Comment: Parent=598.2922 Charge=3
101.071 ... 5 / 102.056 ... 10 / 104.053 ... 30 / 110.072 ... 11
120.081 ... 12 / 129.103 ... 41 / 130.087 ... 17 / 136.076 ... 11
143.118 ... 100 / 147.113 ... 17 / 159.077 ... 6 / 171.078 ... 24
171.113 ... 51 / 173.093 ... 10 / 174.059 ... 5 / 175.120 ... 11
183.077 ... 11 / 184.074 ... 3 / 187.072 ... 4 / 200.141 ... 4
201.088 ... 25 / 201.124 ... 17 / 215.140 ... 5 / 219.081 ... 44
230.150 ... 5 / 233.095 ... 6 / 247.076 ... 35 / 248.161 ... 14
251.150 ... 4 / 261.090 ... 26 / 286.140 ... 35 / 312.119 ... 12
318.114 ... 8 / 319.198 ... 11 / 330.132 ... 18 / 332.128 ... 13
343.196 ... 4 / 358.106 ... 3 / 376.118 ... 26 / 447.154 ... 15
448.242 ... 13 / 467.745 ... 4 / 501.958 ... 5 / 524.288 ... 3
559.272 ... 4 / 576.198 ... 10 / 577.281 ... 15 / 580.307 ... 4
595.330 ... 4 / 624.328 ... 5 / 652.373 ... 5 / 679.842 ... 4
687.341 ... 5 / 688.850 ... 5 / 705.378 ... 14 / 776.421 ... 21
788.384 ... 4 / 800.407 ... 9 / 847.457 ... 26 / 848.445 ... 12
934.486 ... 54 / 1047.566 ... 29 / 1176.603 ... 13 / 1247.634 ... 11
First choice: VADMEAELSAAKEEATK, 0.99
Monoisotopic mass: 1791.8560 Da | Precursor error: -0.7 ppm | Share of listed intensity explained: 84% | Cleavages seen: 15 of 16 | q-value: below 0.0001 | Species: Neurospora crassa | Neutral mass: 1791.855 Da | Order taken from the database: V1-A2
Fragment matches:
101.071 ... 5 unassigned / 102.056 ... 10 immonium E / 104.053 ... 30 immonium M / 110.072 ... 11 unassigned
120.081 ... 12 unassigned / 129.103 ... 41 y(1)-H2O / 130.087 ... 17 y(1)-NH3 / 136.076 ... 11 unassigned
143.118 ... 100 a(2) / 147.113 ... 17 y(1) / 159.077 ... 6 int SA / 171.078 ... 24 unassigned
171.113 ... 51 b(2) / 173.093 ... 10 int AT / 174.059 ... 5 unassigned / 175.120 ... 11 unassigned
183.077 ... 11 int EA-H2O / 184.074 ... 3 unassigned / 187.072 ... 4 int AD / 200.141 ... 4 int AK
201.088 ... 25 int EA / 201.124 ... 17 int LS / 215.140 ... 5 unassigned / 219.081 ... 44 int DM-CO
230.150 ... 5 y(2)-H2O / 233.095 ... 6 int ME-CO / 247.076 ... 35 int DM / 248.161 ... 14 y(2)
251.150 ... 4 unassigned / 261.090 ... 26 int ME / 286.140 ... 35 b(3) / 312.119 ... 12 int EAE-H2O
318.114 ... 8 int ADM / 319.198 ... 11 y(3) / 330.132 ... 18 int EAE / 332.128 ... 13 int MEA
343.196 ... 4 int LSAA / 358.106 ... 3 int DME-H2O / 376.118 ... 26 int DME / 447.154 ... 15 int ADME
448.242 ... 13 y(4) / 467.745 ... 4 y(9)++ / 501.958 ... 5 unassigned / 524.288 ... 3 y(10)++
559.272 ... 4 y(5)-H2O / 576.198 ... 10 unassigned / 577.281 ... 15 y(5) / 580.307 ... 4 unassigned
595.330 ... 4 unassigned / 624.328 ... 5 y(12)++ / 652.373 ... 5 unassigned / 679.842 ... 4 y(13)-H2O++
687.341 ... 5 unassigned / 688.850 ... 5 y(13)++ / 705.378 ... 14 y(6) / 776.421 ... 21 y(7)
788.384 ... 4 unassigned / 800.407 ... 9 unassigned / 847.457 ... 26 y(8) / 848.445 ... 12 unassigned
934.486 ... 54 y(9) / 1047.566 ... 29 y(10) / 1176.603 ... 13 y(11) / 1247.634 ... 11 unassigned

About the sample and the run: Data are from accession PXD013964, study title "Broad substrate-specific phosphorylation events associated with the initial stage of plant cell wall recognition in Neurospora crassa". The sample under study is from Neurospora crassa. Recorded for this sample: strain: FGSC 2489; genotype: wild type; medium: Vogel's salts, pre-grown on 2% sucrose; treatment: D-xylose; dose: 2 mM; time: 2 minute. Protease for the digest: trypsin. Source instrument: Q Exactive.